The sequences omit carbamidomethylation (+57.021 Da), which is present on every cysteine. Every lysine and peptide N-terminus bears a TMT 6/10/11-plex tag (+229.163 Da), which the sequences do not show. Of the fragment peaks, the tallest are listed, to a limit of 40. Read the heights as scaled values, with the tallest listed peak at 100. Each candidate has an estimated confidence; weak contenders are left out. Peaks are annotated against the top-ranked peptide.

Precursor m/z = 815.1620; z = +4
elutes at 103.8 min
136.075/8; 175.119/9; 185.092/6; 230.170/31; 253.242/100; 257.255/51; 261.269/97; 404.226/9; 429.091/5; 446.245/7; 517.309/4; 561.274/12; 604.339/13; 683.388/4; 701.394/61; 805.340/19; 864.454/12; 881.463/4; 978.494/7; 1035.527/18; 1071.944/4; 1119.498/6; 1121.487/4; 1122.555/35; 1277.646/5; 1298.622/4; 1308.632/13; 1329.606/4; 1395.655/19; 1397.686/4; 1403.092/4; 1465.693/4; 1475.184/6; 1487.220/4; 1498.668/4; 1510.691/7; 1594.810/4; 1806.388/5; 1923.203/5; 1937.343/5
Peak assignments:
175.119	y1 +R
404.226	y4 +ATG
517.309	y5 +I
604.339	y6 +S
701.394	y7 +P
864.454	y8 +Y
978.494	y9 +N
1035.527	y10 +G
1122.555	y11 +S
1308.632	y12 +W
1395.655	y13 +S
446.245	b2 +TD
561.274	b3 +D
805.340	b5 +ED
1277.646	b7 +KD
683.388	y7-H2O
1397.686	y21-H2O++
185.092	PS internal
136.075	imm. Y
230.170	whole tag
Putative peptide: TDDEDKDNKNSWSGNYPSIATGR (confidence 99%)
Modified residues: only the fixed ones
Precursor mass error: -0.5 ppm
Backbone bonds with an ion: 15 of 22

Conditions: The sample originates from Mytilus galloprovincialis. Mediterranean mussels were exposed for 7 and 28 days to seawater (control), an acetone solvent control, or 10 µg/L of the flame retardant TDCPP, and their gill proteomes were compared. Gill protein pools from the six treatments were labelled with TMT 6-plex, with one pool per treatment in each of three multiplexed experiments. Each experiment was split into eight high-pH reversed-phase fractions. Sample details: run type: fraction series; material: gills; mixed conditions: control, solvent control (acetone) and TDCPP 10 µg/L at 7 and 28 days; extract: high pH reversed-phase peptide fraction; fraction: fraction 4. Digested with trypsin. Note that the instrument was LTQ Orbitrap Elite.